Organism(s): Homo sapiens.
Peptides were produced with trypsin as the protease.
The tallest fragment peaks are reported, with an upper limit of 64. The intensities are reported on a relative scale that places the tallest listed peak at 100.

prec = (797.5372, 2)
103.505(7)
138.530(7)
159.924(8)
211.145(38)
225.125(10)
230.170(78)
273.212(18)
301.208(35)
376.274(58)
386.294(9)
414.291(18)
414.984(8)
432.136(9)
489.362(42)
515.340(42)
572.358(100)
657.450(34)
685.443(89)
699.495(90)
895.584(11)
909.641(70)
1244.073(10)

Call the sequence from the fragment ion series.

Since the precursor at m/z 797.5372 has charge 2+, its neutral mass is 1593.060 Da.

y series | from C-terminus | start H2O + H+ (19.018):
y1 376.274: +357.256 = K(+229.16)
y2 489.362: +113.088 = L/I
y4 699.495: +210.133 = maybe L/I + P; order not shown
y6 909.641: +210.146 = maybe L/I + P; order not shown
Subtract the last y ion from the whole peptide (MH+): 684.43 = residues not identified by this step

Take a proton (1.007) as the start and read the b series from the N-terminus:
b1 301.208: +300.201 = A with the terminal +229.16
b2 414.291: +113.083 = L/I
b3 515.340: +101.049 = T
b4 572.358: +57.018 = G
b5 685.443: +113.085 = L/I
b7 895.584: +210.141 = maybe L/I + P; order not shown

Reading, N- to C-terminus: [+229.1629]-ALTGL(210.141 Da)(210.133 Da)LK[+229.1629] (unresolved stretches are given as masses). L stands for leucine or isoleucine, which have the same mass.

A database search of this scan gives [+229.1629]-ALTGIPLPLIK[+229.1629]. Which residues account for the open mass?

Gap 210.141 -> PL (210.137)
Gap 210.133 -> PL (210.137)
Total: 1593.063 Da calculated, 1593.060 Da from the precursor.

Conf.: 99%
Labelled peaks:
| m/z | ion |
|---|---|
| 211.145 | internal IP |
| 230.170 | cleaved tag |
| 273.212 | a1 |
| 301.208 | b1 |
| 376.274 | y1 |
| 386.294 | a2 |
| 414.291 | b2 |
| 489.362 | y2 |
| 515.340 | b3 |
| 572.358 | b4 |
| 657.450 | a5 |
| 685.443 | b5 |
| 699.495 | y4 |
| 895.584 | b7 |
| 909.641 | y6 |